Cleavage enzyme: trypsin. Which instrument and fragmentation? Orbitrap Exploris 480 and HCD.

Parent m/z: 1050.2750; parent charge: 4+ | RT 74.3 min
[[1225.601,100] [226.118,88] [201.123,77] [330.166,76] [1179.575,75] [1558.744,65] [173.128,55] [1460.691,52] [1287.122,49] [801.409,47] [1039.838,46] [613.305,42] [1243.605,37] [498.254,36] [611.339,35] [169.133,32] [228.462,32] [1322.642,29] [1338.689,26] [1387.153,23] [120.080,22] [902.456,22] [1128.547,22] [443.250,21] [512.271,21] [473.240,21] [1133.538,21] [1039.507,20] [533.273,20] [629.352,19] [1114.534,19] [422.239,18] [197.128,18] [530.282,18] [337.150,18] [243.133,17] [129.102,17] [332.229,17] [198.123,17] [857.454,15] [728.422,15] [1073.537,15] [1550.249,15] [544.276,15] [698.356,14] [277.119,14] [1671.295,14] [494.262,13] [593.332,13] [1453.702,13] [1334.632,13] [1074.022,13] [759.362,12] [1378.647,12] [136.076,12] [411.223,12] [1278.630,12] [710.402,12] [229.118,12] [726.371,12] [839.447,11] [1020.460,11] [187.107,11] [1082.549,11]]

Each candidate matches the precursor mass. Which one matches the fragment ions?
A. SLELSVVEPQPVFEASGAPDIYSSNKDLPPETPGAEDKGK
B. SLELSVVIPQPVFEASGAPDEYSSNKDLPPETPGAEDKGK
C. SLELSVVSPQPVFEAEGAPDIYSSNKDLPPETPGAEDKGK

Answer: A
Totals of matched b and y ions: 26 for A, 14 for B and 17 for C.

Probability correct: 99%
Fragment matches: y3+ at 332.23 | y8+ at 801.41 | y9+ at 902.46 | y11+ at 1128.55 | y12+ at 1225.60 | y12++ at 613.31 | y13+ at 1338.69 | y14+ at 1453.70 | y20++ at 1073.54 | y22++ at 1179.58 | y24++ at 1243.61 | y25++ at 1287.12 | y26++ at 1322.64 | y27++ at 1387.15 | y28++ at 1460.69 | y30++ at 1558.74 | y30+++ at 1039.51 | y32++ at 1671.30 | y32+++ at 1114.53 | b2+ at 201.12 | b3+ at 330.17 | b4+ at 443.25 | b5+ at 530.28 | b6+ at 629.35 | b7+ at 728.42 | b8+ at 857.45 | y1-H2O+ at 129.10 | y2-NH3+ at 187.11 | y27-NH3++ at 1378.65 | y30-NH3++ at 1550.25 | b5-H2O+ at 512.27 | b6-H2O+ at 611.34 | b7-H2O+ at 710.40 | b8-H2O+ at 839.45 | a2+ at 173.13 | internal-PV-CO at 169.13 | internal-PV at 197.13 | internal-PQ-CO at 198.12 | internal-PQ at 226.12 | internal-VE at 229.12 | internal-LE at 243.13 | internal-FE at 277.12 | internal-PQPV at 422.24 | internal-PVFE at 473.24 | internal-PVFEA at 544.28 | F immonium at 120.08 | Y immonium at 136.08 | y30+++ 13C at 1039.84